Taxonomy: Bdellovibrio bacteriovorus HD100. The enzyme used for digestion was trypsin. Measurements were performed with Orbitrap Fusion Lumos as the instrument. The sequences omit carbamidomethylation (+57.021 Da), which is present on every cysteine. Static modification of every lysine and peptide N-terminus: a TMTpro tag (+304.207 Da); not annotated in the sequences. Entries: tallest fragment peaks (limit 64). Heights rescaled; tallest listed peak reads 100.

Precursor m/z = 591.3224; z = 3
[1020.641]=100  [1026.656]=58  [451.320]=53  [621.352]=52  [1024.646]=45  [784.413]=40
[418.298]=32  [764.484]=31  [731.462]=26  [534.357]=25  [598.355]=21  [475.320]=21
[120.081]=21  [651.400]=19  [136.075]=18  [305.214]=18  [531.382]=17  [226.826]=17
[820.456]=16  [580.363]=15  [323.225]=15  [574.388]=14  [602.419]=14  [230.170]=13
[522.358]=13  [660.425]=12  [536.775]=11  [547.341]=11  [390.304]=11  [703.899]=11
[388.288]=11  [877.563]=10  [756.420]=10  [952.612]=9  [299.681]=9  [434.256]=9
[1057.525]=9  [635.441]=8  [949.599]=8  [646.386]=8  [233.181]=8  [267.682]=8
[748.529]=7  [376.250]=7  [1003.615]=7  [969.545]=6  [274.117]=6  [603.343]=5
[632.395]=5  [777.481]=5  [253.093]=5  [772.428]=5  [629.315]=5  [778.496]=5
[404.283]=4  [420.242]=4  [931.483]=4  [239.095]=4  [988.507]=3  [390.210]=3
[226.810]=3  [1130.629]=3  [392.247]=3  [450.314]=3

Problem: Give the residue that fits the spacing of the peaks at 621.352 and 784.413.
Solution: Peak-to-peak difference 163.061; matches tyrosine (Y), residue mass 163.063.

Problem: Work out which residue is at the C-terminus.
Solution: Residue: lysine (K).

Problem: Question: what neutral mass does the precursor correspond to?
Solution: 1770.945 Da, found by subtracting 1.00728 from the m/z and multiplying the difference by 3.

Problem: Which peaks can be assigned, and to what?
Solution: 451.320 -> y1 | 621.352 -> b4 | 784.413 -> b5 | 534.357 -> y2-64 | 598.355 -> y2 | 120.081 -> imm. F | 136.075 -> imm. Y | 305.214 -> intact tag | 756.420 -> a5 | 299.681 -> y2^2 | 1057.525 -> b8-18 | 267.682 -> y2-64^2 | 603.343 -> b4-18 | 777.481 -> y5-64 | 931.483 -> b6 | 988.507 -> b7 | 392.247 -> b1

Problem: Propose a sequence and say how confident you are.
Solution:
1) SGTAYFGSVM[Oxidation]K | 99%

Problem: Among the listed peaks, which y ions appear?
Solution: y1 and y2.

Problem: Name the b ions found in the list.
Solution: b1, b4, b5, b6 and b7.

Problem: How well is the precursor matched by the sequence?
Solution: The mass error is -1.0 ppm, as the calculated m/z is 591.3230.

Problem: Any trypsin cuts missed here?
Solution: None present.